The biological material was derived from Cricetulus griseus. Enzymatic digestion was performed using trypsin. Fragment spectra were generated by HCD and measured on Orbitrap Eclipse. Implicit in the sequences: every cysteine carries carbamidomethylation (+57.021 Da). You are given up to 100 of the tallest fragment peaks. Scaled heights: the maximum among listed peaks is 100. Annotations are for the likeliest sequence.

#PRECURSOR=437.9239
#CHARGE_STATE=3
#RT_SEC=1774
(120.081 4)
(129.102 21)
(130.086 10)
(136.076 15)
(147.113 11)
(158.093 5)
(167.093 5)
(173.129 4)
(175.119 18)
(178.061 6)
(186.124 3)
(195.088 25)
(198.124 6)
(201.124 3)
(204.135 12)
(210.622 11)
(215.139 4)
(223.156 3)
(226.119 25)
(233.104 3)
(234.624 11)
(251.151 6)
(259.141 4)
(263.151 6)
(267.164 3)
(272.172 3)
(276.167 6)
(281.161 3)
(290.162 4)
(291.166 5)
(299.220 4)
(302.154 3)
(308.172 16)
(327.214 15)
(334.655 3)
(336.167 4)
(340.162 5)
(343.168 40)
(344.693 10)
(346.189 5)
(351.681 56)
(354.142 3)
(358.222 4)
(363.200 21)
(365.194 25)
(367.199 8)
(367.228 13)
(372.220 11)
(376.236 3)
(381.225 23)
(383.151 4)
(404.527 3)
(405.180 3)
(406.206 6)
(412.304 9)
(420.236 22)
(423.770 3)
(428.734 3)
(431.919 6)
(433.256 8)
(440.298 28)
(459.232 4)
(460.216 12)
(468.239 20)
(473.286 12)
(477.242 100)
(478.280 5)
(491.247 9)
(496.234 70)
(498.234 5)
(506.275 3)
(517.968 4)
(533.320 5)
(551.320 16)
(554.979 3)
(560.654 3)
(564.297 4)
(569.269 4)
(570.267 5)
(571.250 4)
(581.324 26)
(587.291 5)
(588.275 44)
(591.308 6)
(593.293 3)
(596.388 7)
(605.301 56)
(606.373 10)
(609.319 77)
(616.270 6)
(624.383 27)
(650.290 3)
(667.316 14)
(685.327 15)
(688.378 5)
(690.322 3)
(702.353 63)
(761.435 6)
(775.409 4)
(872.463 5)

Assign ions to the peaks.
mz,ion
147.113,y_1
204.135,y_2
367.199,y_3
551.320,y_5
688.378,y_6
344.693,y_6++
775.409,y_7
872.463,y_8
327.214,b_3
440.298,b_4
624.383,b_6
381.225,b_7++
473.286,b_9++
129.102,y_1-H2O
130.086,y_1-NH3
186.124,y_2-H2O
606.373,b_6-H2O
372.220,b_7-H2O++
299.220,a_3
412.304,a_4
596.388,a_6
431.919,precursor-H2O+++
136.076,imm(Y)

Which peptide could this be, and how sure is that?
* RAVIPSHLAYGK, 99%
Likely also present: GHLGMLPQNSTR (3+), giving y_1 175.119, b_2 195.088, y_2 276.167, b_3 308.172, y_3 363.200, b_4 365.194, y_4 477.242, b_5 496.234, y_5 605.301, b_6 609.319, y_6 702.353